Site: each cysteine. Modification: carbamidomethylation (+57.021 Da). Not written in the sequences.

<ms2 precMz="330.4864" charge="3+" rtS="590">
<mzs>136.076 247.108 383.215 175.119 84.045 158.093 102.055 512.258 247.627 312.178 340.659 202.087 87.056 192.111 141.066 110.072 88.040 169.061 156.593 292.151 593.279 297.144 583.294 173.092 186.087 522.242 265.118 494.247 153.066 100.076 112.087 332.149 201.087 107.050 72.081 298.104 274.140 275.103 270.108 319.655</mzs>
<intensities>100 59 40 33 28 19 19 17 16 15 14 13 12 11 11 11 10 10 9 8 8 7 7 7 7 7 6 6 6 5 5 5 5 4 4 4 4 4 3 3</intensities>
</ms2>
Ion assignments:
175.119,y(1) +R
312.178,y(2) +H
156.593,y(2)^2
383.215,y(3) +A
192.111,y(3)^2
512.258,y(4) +E
583.294,y(5) +A
292.151,y(5)^2
158.093,y(1)-NH3
494.247,y(4)-H2O
247.627,y(4)-H2O^2
340.659,y(6)-NH3^2
275.103,b(2)-H2O
102.055,a(1)
265.118,a(2)
173.092,AE-CO internal
186.087,NA internal
201.087,AE internal
84.045,imm E-H2O
87.056,imm N
110.072,imm H
112.087,imm R-NH3
136.076,imm Y
Putative peptide: EYNAEAHR (99%)
PTMs: none | Elemental formula: C41H60N14O15 | Monoisotopic mass: 988.4363 Da | Matched intensity: 71% | Bond coverage: 5 of 7 | Protein's organism: Caenorhabditis elegans | Neutral mass: 988.437 Da | Stretches of unproven order: E1-N3

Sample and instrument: Species in the dataset: Caenorhabditis elegans and Homo sapiens. Digestion enzyme: trypsin. Note that the data were acquired on Q Exactive HF with HCD fragmentation.